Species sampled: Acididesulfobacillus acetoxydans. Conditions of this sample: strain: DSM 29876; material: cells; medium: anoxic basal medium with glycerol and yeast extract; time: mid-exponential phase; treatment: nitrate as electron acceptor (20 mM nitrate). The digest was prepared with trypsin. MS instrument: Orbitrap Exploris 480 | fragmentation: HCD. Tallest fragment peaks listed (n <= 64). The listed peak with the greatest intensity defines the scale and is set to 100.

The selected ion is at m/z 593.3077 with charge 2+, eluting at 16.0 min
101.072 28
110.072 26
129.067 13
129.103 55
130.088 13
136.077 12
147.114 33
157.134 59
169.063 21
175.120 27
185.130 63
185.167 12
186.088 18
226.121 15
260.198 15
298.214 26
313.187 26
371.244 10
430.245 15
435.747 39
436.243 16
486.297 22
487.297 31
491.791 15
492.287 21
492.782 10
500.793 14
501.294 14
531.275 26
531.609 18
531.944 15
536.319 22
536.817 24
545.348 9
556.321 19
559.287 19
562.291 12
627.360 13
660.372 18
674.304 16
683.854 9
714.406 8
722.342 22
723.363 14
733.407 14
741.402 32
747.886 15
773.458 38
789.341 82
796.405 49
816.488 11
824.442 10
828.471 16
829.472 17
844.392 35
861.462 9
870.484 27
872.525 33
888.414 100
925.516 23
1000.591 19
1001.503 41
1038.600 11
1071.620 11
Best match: ALIVDDESPAR (0.90)
Precursor error: -2.4 ppm
Intensity explained: 28%
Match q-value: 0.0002
Species: Acididesulfobacillus acetoxydans
Observed mass: 1184.601 Da
Marked peaks:
y1 +R 175.120
y4 +SPA 430.245
y5 +E 559.287
y7 +DD 789.341
y8 +V 888.414
y9 +I 1001.503
b2 +AL 185.130
b3 +I 298.214
a2 157.134
Probably mixed in: LAQVLDRELK, 2+, precursor 592.86. Ions: y1 147.114, y2 260.198, b3 313.187, y4 545.348, y5 660.372, y6 773.458, y7 872.525, b8 925.516, y8 1000.591, b9 1038.600, y9 1071.620